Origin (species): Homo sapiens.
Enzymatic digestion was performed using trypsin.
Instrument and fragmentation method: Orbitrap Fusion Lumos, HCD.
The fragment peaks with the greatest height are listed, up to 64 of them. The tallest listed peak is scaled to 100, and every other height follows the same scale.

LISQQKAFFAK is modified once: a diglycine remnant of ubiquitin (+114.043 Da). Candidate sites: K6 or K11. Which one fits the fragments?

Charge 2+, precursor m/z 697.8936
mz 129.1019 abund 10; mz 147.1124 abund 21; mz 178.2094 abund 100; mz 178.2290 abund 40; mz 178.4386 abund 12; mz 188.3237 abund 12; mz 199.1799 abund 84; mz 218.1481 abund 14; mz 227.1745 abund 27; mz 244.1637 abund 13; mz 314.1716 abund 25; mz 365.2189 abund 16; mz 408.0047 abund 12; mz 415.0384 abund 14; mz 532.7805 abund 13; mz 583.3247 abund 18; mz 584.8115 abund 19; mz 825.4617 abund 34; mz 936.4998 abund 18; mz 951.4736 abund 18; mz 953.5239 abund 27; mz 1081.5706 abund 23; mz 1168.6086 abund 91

K6 carries the modification: LISQQK[+114.0429]AFFAK. A modification at K6 accounts for y(1) at 147.1124, y(3) at 365.2189 and y(5) at 583.3247, whereas one at K11 does not.

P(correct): 99%
Fragment ions:
  129.1019 y(1)-H2O
  147.1124 y(1)
  199.1799 a(2)
  218.1481 y(2)
  227.1745 b(2)
  365.2189 y(3)
  532.7805 y(8)-NH3^2
  583.3247 y(5)
  584.8115 y(9)^2
  825.4617 y(6)
  936.4998 y(7)-NH3
  953.5239 y(7)
  1081.5706 y(8)
  1168.6086 y(9)